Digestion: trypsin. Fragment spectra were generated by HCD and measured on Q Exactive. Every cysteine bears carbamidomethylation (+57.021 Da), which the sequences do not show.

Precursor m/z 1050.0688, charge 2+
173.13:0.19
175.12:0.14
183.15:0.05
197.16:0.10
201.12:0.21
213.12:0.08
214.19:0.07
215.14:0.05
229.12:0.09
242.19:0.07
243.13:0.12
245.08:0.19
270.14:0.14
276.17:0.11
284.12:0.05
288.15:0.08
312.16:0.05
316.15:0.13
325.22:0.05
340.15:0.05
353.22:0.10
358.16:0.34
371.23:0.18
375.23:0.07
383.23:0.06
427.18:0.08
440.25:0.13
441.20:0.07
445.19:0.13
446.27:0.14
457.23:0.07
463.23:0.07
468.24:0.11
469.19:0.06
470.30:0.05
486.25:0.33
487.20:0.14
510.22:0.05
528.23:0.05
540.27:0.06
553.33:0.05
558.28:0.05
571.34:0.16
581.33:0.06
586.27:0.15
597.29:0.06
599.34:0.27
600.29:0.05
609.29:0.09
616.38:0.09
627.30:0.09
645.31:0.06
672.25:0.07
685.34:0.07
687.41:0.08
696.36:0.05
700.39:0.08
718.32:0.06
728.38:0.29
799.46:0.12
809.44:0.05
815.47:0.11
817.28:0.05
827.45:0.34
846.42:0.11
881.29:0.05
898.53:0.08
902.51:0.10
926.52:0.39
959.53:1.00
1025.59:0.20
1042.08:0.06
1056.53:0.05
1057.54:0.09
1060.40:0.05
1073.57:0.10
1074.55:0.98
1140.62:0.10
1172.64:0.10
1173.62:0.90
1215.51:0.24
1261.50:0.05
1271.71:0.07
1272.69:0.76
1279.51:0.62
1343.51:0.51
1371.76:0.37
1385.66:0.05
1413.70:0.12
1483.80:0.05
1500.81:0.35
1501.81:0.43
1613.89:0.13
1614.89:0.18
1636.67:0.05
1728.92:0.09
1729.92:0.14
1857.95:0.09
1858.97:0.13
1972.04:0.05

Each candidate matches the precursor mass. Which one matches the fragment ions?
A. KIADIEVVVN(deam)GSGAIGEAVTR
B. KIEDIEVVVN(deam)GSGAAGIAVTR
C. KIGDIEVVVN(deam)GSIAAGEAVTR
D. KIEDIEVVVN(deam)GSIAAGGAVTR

Answer: B (KIEDIEVVVN(deam)GSGAAGIAVTR). The counts of b and y ions that match are 7 for A, 26 for B, 7 for C and 24 for D.

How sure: confident
Peak identities: internal VT-CO at 173.13, y1 at 175.12, internal VT at 201.12, a2 at 214.19, internal IE-CO at 215.14, internal DI at 229.12, b2 at 242.19, internal IE at 243.13, internal ED at 245.08, y2 at 276.17, internal IED-H2O at 340.15, b3-H2O at 353.22, internal IED at 358.16, b3 at 371.23, y3 at 375.23, y4 at 446.27, internal DIEV at 457.23, b4-H2O at 468.24, b4 at 486.25, internal EDIE at 487.20, a5 at 571.34, b5-H2O at 581.33, b5 at 599.34, y6 at 616.38, y7 at 687.41, a6 at 700.39, b6 at 728.38, a7 at 799.46, b7-H2O at 809.44, y9 at 815.47, b7 at 827.45, a8 at 898.53, y10 at 902.51, b8 at 926.52, y11 at 959.53, b9 at 1025.59, y12-H2O at 1056.53, y12-NH3 at 1057.54, y12 at 1074.55, b10 at 1140.62, y13 at 1173.62, y14 at 1272.69, y15 at 1371.76, y16 at 1500.81, y16 M+1 at 1501.81, y17 at 1613.89, y17 M+1 at 1614.89, y18 at 1728.92, y18 M+1 at 1729.92, y19 at 1857.95, y19 M+1 at 1858.97